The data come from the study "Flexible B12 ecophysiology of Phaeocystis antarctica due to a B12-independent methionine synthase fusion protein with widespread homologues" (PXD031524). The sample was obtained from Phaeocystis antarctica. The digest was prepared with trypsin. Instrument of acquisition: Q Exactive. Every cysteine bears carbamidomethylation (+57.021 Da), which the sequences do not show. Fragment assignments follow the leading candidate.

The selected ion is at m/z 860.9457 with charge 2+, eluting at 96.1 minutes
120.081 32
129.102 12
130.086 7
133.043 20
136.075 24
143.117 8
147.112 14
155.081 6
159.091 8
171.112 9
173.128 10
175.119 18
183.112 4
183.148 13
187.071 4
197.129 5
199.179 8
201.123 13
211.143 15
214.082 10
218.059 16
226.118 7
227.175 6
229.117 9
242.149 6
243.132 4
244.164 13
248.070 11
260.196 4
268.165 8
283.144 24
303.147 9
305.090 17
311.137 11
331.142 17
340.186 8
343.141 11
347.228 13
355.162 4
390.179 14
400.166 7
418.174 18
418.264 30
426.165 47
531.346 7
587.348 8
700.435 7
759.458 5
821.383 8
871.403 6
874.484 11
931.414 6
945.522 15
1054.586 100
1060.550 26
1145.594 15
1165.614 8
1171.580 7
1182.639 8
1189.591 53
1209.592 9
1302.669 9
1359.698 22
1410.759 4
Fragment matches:
1054.586,y9
426.165,b3
120.081,imm(F)
283.144,a2
136.075,imm(Y)
175.119,y1
311.137,b2
1165.614,y10-NH3
587.348,y5
1182.639,y10
700.435,y6
355.162,int PQE
1410.759,y12
ID: FYDLQPQEIGELIR
ID confidence: 99%
Alternatives: nothing close
Modifications: none
Molecular formula: C79H121N19O24
Precursor mass error: -3.7 ppm
Intensity explained: 33%
Residues whose order the peaks leave open: F1-Y2, P6-E8, G10-I13